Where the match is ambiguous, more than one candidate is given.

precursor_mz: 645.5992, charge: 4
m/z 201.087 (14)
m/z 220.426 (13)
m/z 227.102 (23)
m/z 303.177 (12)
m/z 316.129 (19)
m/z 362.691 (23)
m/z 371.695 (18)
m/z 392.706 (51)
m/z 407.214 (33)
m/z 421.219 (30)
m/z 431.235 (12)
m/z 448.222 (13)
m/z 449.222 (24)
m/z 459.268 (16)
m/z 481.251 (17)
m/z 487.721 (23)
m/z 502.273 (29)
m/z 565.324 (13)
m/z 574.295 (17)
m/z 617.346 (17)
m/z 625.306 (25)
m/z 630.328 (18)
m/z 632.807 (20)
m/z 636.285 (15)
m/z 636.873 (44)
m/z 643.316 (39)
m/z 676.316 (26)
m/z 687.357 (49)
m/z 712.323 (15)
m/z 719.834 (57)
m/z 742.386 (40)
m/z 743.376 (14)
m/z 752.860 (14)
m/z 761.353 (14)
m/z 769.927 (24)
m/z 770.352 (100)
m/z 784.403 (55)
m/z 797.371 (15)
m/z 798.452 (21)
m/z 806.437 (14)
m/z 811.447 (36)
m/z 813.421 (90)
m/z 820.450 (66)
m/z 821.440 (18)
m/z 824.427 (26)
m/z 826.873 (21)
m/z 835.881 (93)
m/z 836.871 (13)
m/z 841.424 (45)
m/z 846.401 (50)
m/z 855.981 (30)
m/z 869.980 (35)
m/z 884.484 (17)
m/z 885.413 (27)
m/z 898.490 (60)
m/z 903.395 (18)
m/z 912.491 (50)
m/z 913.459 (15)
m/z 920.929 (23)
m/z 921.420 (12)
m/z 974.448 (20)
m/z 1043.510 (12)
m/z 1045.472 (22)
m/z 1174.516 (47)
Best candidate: LGPRPVPPPRPESTGTVGPGQAQQR (90%)
Mods: none
Formula: C111H183N37O34
Calculated mass: 2578.3728 Da
Mass error: -2.0 ppm
Matched intensity: 28%
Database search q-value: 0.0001
Protein: Caskin-2 (CASKIN2, Q8WXE0)
Location: 1123-1147
Protein's organism: Homo sapiens
Measured neutral mass: 2578.368 Da
Peak identities:
y2: 303.177
y7^2: 392.706
y8^2: 421.219
y3: 431.235
y4: 502.273
y5: 630.328
y6: 687.357
b15^2: 769.927
y7: 784.403
b16-18^2: 811.447
b16^2: 820.450
y8: 841.424
b17^2: 869.980
b18^2: 898.490

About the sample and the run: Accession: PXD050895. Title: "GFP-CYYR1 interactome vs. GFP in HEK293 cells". Sample origin: Homo sapiens. Experimental condition: strain: HEK293; material: cell lysate; extract: GFP-Trap affinity pull-down. The proteins were cleaved with trypsin. Fragmentation: HCD; instrument: Q Exactive HF-X.